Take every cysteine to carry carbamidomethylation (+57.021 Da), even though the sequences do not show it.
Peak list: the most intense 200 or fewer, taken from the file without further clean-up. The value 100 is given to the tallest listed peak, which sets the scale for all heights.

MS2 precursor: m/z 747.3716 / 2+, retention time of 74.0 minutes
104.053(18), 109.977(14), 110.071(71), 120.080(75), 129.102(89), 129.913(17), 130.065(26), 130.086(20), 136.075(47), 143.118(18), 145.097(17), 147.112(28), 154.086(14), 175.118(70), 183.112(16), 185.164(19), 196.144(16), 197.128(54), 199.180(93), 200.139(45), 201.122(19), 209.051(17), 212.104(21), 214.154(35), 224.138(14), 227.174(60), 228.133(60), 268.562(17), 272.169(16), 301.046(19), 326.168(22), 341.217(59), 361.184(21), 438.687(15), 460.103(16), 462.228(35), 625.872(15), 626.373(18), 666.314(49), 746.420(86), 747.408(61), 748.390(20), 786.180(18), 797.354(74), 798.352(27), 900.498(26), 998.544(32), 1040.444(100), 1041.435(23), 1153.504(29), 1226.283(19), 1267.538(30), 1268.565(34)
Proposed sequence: LLNLNEMGFTGER
ID confidence: near certain
Runners-up: none found
Mods: none
Chemical formula: C64H104N18O21S
Mass error: -3.9 ppm
Share of listed intensity explained: 36%
Bonds covered: 8 of 12
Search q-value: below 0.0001
Protein match: protein-secreting ATPase (gspE, A0A0K2GD48)
Organism: Nitrospira moscoviensis
Neutral mass: 1492.729 Da
Peak annotations: 1040.444 y9, 199.180 a2, 120.080 immonium F, 797.354 y7, 175.118 y1, 227.174 b2, 341.217 b3, 666.314 y6, 462.228 y4, 798.352 y7 M+1, 361.184 y3, 104.053 immonium M

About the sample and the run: The biological source of the sample is Nitrospira moscoviensis. Recorded for this sample: run type: fraction series; strain: M-1; genome: NZ_CP011801.1; material: cells; medium: NOB mineral salts medium with nitrite; setting: membrane bioreactor, steady state; extract: soluble protein fraction, high pH reversed-phase fractionated; fraction: high pH fraction 6. Digested with trypsin. Measured on Q Exactive.